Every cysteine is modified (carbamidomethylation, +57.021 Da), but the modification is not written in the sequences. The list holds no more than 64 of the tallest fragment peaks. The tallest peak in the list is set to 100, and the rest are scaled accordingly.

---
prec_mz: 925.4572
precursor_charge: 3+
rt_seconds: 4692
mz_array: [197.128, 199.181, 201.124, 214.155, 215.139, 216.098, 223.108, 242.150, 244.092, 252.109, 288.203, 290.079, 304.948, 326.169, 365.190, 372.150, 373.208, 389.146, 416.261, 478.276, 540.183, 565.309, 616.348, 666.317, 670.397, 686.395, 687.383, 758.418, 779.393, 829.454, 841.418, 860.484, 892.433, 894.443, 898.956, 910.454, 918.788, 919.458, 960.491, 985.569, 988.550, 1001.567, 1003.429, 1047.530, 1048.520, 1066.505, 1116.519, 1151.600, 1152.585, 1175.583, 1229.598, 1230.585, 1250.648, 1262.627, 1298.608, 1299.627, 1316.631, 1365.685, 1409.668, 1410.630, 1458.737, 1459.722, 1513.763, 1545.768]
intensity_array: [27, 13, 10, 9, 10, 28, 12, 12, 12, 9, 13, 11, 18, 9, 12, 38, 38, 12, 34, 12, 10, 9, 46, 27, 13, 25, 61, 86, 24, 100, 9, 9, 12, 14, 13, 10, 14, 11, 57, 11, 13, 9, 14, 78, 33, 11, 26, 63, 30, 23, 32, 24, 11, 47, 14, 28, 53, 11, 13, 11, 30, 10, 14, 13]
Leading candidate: SYCEVLGGHLLSPVSQSMAAAAEGALR - almost certain, 99%
Modified residues: only the fixed ones; Theoretical neutral mass: 2773.3527 Da; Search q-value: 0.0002; Measured neutral mass: 2773.350 Da; Stretches of unproven order: S1-E4, V5-H9, P13-V14, A22-E23, G24-A25, L26-R27
Peak annotations: {"int PV": 197.128, "int LS": 201.124, "int SQ": 216.098, "a2": 223.108, "int GAL": 242.150, "int GGH": 252.109, "y2": 288.203, "int CE": 290.079, "int CEV": 389.146, "y4": 416.261, "b4": 540.183, "y6": 616.348, "y7": 687.383, "y8": 758.418, "y9": 829.454, "p-H2O+++": 919.458, "y10": 960.491, "b9": 1003.429, "y11": 1047.530, "b10": 1116.519, "y12": 1175.583, "b11": 1229.598, "y13": 1262.627, "b12-H2O": 1298.608, "b12": 1316.631, "y15": 1458.737, "y16": 1545.768}

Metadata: The sample material stems from Dreissena polymorpha. The sample was digested using trypsin. MS instrument: Q Exactive.